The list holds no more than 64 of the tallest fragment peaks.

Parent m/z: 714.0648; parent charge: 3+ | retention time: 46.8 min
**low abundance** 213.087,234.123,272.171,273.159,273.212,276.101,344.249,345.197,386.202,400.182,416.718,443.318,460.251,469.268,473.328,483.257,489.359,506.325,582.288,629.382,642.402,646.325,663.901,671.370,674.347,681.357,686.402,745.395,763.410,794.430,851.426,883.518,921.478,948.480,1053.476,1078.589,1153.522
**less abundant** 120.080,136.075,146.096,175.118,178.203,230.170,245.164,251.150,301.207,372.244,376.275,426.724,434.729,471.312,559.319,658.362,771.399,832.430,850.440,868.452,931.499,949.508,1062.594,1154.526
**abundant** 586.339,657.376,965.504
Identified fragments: {"175.118": "y_1 +R", "272.171": "y_2 +P", "460.251": "y_4 +ST", "559.319": "y_5 +V", "674.347": "y_6 +D", "771.399": "y_7 +P", "386.202": "y_7(2+)", "868.452": "y_8 +P", "434.729": "y_8(2+)", "965.504": "y_9 +P", "483.257": "y_9(2+)", "1078.589": "y_10 +L", "251.150": "b_2 +LH", "763.410": "b_8", "850.440": "b_9 +S", "949.508": "b_10 +V", "1062.594": "b_11 +L", "851.426": "y_8-NH3", "948.480": "y_9-NH3", "745.395": "b_8-H2O", "832.430": "b_9-H2O", "416.718": "b_9-H2O(2+)", "931.499": "b_10-H2O", "400.182": "int(PGSAS)"}
Top hit: LHPGSASLSVLLPPPDVSTPR
ID confidence: 99%
Modifications: none
Elemental formula: C96H158N26O29
Theoretical neutral mass: 2139.1688 Da
Share of listed intensity explained: 40%
Backbone bonds with an ion: 13 of 20
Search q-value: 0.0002
Organism: Mus musculus
Measured neutral mass: 2139.173 Da

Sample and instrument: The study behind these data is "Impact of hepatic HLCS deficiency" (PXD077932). Organism: Mus musculus. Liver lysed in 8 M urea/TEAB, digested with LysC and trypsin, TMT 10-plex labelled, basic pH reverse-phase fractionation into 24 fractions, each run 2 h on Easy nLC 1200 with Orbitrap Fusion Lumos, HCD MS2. Sample conditions: run type: fraction series; material: liver; genotype: Hlcs floxed; time: 24 h fasted; tmt mix: eGFP-injected control and iCre-injected Hlcs liver knockout; fraction: 2. Cleavage enzyme: trypsin. Acquired on Orbitrap Fusion Lumos with HCD.